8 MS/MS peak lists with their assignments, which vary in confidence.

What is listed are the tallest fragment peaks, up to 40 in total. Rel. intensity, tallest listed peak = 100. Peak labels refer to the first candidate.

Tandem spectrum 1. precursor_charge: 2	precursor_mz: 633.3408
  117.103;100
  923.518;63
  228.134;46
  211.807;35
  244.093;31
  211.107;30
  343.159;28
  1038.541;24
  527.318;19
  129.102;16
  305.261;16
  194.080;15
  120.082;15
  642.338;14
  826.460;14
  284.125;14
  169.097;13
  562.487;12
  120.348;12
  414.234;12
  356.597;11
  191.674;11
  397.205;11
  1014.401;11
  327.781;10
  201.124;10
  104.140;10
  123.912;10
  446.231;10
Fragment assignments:
y4+ 414.234
y5+ 527.318
y6+ 642.338
y8+ 826.460
y9+ 923.518
y10+ 1038.541
b2+ 228.134
b3+ 343.159
y1-H2O+ 129.102
y4-NH3+ 397.205
b2-NH3+ 211.107
internal PA 169.097
internal QD 244.093
internal DPA 284.125
ID: VQDPAIDLN[Ammonia-loss]GIK
Reliability: likely

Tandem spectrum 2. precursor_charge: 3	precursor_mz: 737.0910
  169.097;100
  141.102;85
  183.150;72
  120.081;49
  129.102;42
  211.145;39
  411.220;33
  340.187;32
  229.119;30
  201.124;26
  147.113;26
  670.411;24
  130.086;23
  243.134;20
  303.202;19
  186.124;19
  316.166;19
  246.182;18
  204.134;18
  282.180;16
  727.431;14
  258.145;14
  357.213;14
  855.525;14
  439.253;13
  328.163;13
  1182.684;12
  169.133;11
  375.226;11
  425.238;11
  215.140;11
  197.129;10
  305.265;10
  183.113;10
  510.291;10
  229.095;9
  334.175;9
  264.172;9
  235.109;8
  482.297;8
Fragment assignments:
y1+ 147.113
y2+ 246.182
y3+ 375.226
y6+ 670.411
y7+ 855.525
y10+ 1182.684
b2+ 169.097
b3+ 282.180
b4+ 411.220
b5+ 510.291
y1-H2O+ 129.102
y1-NH3+ 130.086
y3-H2O+ 357.213
b3-H2O+ 264.172
a2+ 141.102
a5+ 482.297
internal PV-CO 169.133
internal PI-CO 183.150
internal PV 197.129
internal EV-CO 201.124
internal PI 211.145
internal IE-CO 215.140
internal NN 229.095
internal EV 229.119
internal FS 235.109
internal IE 243.134
internal SVA 258.145
internal VFS-H2O 316.166
internal NNV 328.163
internal VFS 334.175
internal PIE 340.187
internal PVVE 425.238
internal PIEV 439.253
immonium F 120.081
ID: APIEVFSVAINNVK[Carbamidomethyl]PVVEVK
Reliability: likely

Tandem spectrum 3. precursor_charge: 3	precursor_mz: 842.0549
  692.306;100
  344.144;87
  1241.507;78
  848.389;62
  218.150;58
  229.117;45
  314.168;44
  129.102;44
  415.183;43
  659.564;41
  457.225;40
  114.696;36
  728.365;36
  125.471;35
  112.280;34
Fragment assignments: no assignments
ID: unassigned

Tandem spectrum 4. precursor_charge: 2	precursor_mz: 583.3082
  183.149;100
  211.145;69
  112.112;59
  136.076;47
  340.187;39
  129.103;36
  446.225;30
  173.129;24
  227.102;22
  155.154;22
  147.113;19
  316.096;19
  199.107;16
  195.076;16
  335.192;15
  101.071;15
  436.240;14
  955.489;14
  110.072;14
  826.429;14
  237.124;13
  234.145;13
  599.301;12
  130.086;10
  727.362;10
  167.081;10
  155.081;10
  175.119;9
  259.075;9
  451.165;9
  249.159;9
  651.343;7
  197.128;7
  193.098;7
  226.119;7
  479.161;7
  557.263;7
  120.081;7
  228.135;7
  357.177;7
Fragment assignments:
y1+ 147.113
y2+ 234.145
y3+ 335.192
y4+ 436.240
y5+ 599.301
y6+ 727.362
y7+ 826.429
b2+ 211.145
b3+ 340.187
y1-H2O+ 129.103
y1-NH3+ 130.086
a1+ 112.112
a2+ 183.149
internal VQ 228.135
internal EVQ 357.177
immonium Q 101.071
immonium Y 136.076
ID: [Delta:H(2)C(2)]-IAEVQYTTSK
Reliability: probable

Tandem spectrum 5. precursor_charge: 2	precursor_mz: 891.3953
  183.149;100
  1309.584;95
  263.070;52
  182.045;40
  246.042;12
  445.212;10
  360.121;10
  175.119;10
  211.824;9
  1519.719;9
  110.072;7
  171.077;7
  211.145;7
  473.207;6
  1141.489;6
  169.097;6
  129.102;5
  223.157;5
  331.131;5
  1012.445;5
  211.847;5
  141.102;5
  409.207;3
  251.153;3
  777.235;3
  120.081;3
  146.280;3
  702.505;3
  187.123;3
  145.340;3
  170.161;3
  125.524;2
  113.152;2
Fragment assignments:
y1+ 175.119
y8+ 1012.445
y9+ 1141.489
y11+ 1309.584
y13+ 1519.719
b2+ 263.070
b3+ 360.121
b4+ 473.207
b4-CH4SO+ 409.207
a4+ 445.212
internal PA-CO 141.102
internal PA 169.097
internal PI-CO 183.149
internal PI 211.145
immonium F 120.081
ID: DM[Oxidation]PIPAEM[Dioxidation]FAQQAER
Reliability: possible

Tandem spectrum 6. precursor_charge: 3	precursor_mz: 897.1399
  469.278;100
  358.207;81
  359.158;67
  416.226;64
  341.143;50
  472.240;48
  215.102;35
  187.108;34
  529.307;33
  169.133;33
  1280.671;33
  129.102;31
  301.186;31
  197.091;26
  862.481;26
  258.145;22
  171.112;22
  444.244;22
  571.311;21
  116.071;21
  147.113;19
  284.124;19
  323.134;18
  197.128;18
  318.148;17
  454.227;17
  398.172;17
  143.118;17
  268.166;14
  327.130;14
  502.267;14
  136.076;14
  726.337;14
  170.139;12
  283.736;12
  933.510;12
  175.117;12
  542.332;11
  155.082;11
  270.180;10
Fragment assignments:
y1+ 147.113
y3+ 301.186
y4+ 358.207
y6+ 542.332
y13+ 1280.671
b2+ 215.102
b4+ 359.158
b5+ 472.240
b6+ 571.311
y1-H2O+ 129.102
b2-H2O+ 197.091
b3-H2O+ 284.124
b4-H2O+ 341.143
b5-H2O+ 454.227
a1+ 116.071
a2+ 187.108
a5+ 444.244
internal GI-CO 143.118
internal GP 155.082
internal GI 171.112
internal EK 258.145
internal IGP 268.166
internal GIV 270.180
internal PDN 327.130
ID: [Acetyl]-TASGIVIPDNAAEKPDQGEVLAIGPGK
Reliability: possible

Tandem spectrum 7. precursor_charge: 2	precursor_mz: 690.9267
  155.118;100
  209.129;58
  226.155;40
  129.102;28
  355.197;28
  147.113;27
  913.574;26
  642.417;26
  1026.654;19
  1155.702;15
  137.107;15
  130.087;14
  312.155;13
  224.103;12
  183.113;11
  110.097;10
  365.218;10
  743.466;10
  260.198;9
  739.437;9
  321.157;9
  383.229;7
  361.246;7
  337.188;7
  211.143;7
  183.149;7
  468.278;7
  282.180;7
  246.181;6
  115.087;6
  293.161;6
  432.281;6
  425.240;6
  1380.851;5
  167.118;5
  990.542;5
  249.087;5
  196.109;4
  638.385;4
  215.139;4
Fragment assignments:
y1+ 147.113
y2+ 260.198
y3+ 361.246
y4+ 432.281
y6+ 642.417
y7+ 743.466
y9+ 913.574
y10+ 1026.654
y11+ 1155.702
b2+ 226.155
b3+ 355.197
b4+ 468.278
b6+ 638.385
b7+ 739.437
y1-H2O+ 129.102
y1-NH3+ 130.087
b2-NH3+ 209.129
b3-H2O+ 337.188
p+ 1380.851
internal PL-CO 183.149
internal PL 211.143
internal LT 215.139
internal PLA 282.180
internal TPLA 383.229
ID: [Delta:H(2)C(2)]-AKELGLTPLATIK
Reliability: probable

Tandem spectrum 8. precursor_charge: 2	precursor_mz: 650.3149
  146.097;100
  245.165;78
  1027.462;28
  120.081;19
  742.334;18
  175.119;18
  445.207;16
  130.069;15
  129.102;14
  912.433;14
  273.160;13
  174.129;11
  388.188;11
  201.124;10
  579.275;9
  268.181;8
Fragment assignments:
y1+ 175.119
y5+ 579.275
y6+ 742.334
y8+ 912.433
y9+ 1027.462
b2+ 273.160
b3+ 388.188
b4+ 445.207
a2+ 245.165
immonium F 120.081
ID: [Delta:H(2)C(2)]-VFDGLYSTSER
Reliability: probable

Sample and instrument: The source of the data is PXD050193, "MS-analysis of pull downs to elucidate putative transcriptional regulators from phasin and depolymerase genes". The sample under study is from Cupriavidus necator H16. The digestion used trypsin. Measurements were performed with Q Exactive HF as the instrument. The peak lists were processed by MaxQuant, which moves fragments of known charge to their 1+ m/z.